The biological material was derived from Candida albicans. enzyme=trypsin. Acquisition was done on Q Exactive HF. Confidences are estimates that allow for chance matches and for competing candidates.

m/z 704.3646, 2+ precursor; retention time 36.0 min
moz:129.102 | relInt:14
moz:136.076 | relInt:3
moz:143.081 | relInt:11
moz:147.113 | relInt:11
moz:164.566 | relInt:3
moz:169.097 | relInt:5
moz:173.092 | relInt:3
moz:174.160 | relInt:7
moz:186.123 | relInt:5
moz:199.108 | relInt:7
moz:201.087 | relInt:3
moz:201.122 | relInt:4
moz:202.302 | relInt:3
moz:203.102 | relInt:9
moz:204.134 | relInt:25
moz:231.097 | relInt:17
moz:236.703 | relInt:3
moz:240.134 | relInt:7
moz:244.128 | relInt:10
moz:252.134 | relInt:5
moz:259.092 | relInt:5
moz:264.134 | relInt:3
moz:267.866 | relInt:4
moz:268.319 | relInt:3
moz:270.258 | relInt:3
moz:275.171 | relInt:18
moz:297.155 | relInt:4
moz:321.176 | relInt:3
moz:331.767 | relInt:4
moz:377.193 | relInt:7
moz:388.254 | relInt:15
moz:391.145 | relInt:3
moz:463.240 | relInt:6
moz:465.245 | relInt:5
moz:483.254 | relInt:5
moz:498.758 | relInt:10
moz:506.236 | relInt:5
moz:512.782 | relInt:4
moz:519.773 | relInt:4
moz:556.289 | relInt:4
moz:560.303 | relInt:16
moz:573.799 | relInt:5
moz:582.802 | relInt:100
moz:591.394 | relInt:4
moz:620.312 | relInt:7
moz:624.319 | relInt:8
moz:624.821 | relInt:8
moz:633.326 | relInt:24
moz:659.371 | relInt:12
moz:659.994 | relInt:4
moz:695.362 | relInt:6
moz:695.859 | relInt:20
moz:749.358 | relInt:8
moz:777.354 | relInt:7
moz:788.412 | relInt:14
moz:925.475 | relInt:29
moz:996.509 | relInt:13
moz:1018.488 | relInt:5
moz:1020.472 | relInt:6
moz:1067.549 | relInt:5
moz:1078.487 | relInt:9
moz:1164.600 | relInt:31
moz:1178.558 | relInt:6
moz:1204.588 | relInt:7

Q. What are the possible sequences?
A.
1. AATPAAHEVGDLAGK (99%)

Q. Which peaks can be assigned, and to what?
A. 147.113 is y1 +K, 204.134 is y2 +G, 275.171 is y3 +A, 388.254 is y4 +L, 560.303 is y6 +GD, 659.371 is y7 +V, 788.412 is y8 +E, 925.475 is y9 +H, 463.240 is y9++, 996.509 is y10 +A, 498.758 is y10++, 1067.549 is y11 +A, 1164.600 is y12 +P, 582.802 is y12++, 633.326 is y13++ +T, 143.081 is b2 +AA, 244.128 is b3 +T, 483.254 is b6 +PAA, 620.312 is b7 +H, 749.358 is b8 +E, 1020.472 is b11 +VGD, 1204.588 is b13 +LA, 129.102 is y1-H2O, 186.123 is y2-H2O, 573.799 is y12-H2O++, 624.319 is y13-H2O++, 465.245 is b6-H2O, 695.362 is precursor-H2O++, 169.097 is int. PA, 173.092 is int. AT, 199.108 is int. TP, 240.134 is int. PAA, 377.193 is int. PAAH, 506.236 is int. PAAHE, 624.821 is y13-H2O++ 13C

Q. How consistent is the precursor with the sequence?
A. Calculated m/z 704.3650 implies an error of -0.5 ppm.

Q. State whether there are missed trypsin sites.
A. No missed cleavages.

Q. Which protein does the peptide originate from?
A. Cell surface Cu-only superoxide dismutase 5 (SOD5, Q5AD07), residues 103 to 117.